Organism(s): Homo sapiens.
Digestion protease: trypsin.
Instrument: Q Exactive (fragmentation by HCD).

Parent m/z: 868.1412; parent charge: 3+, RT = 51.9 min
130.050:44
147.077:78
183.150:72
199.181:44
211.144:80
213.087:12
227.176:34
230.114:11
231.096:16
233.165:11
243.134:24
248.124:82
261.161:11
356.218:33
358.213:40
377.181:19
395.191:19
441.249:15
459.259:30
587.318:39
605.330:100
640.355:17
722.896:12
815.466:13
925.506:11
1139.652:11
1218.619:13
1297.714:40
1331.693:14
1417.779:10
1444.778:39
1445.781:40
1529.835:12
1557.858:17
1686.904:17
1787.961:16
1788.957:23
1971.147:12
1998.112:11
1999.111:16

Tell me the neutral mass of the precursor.
Using (m/z − 1.00728) × 3, the mass is 2601.402 Da.

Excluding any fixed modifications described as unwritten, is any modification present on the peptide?
Negative.

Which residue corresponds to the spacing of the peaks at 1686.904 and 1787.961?
Difference 101.057, in line with threonine (T) (residue mass 101.048).

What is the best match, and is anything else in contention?
IIEIEGNRLTSAFIETPIPLFTQ - 99%

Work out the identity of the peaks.
mz,ion
147.077,y1
248.124,y2
395.191,y3
605.330,y5
815.466,y7
227.176,b2
356.218,b3
925.506,b8
1139.652,b10
1297.714,b12
1444.778,b13
722.896,b13++
1557.858,b14
1686.904,b15
1787.961,b16
1998.112,b18
130.050,y1-NH3
230.114,y2-H2O
231.096,y2-NH3
377.181,y3-H2O
587.318,y5-H2O
1445.781,y13-H2O
640.355,b12-H2O++
199.181,a2
183.150,internal PI-CO
211.144,internal PI
233.165,internal FI-CO
243.134,internal IE
261.161,internal FI
358.213,internal PLF
459.259,internal PLFT
1788.957,b16 iso1
1999.111,b18 iso1

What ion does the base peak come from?
m/z 605.330 corresponds to y5, i.e. the last 5 residues (PLFTQ), charge 1+.

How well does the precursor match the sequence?
Calculated m/z 868.1424 implies an error of -1.4 ppm.